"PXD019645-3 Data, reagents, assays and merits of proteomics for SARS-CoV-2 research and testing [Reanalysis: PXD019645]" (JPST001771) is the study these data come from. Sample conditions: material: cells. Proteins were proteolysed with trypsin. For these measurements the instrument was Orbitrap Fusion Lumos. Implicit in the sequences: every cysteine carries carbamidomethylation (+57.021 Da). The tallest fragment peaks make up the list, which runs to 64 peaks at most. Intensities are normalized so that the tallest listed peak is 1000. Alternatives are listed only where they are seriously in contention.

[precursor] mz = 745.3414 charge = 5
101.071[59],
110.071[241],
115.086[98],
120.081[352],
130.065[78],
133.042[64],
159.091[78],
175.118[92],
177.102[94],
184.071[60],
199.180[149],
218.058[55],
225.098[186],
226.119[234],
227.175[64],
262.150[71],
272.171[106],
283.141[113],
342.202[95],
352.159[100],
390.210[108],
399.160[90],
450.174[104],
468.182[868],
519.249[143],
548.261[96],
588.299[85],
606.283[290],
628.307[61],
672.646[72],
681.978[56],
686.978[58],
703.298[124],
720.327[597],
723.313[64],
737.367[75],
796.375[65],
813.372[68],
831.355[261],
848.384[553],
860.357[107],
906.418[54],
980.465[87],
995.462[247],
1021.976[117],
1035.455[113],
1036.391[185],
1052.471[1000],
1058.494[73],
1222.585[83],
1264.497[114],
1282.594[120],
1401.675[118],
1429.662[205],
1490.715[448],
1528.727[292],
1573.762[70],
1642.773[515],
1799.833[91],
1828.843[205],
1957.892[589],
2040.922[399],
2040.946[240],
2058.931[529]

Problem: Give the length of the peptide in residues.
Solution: 33 residues in total.

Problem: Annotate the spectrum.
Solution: y9 1052.471 | b4 468.182 | y6 720.327 | b17 1957.892 | y7 848.384 | b18 2058.931 | b15 1642.773 | b18-H2O 2040.922 | F immonium 120.081 | b14 1528.727 | y5 606.283 | y7-NH3 831.355 | y8 995.462 | H immonium 110.071 | PQ internal 226.119 | b13 1429.662 | b16 1828.843 | b2 225.098 | y4 519.249 | y6-NH3 703.298 | b12 1282.594 | PQG internal 283.141 | y9-NH3 1035.455 | y3 390.210 | b8 860.357 | b4-H2O 450.174 | y6-NH3^2 352.159 | b15^3 548.261 | y1 175.118 | y11 1222.585 | W immonium 159.091 | b10 1058.494 | y2 262.150 | b15-NH3^2 813.372 | C(cam) immonium 133.042 | b7 723.313 | Q immonium 101.071 | b18^3 686.978 | GC internal 218.058 | b16-NH3^2 906.418

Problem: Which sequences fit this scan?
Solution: HSQDPGTHVVSHFVNWETPQGCGLGFQNSEQSR
Estimated probability: 0.99
Alternatives: none in contention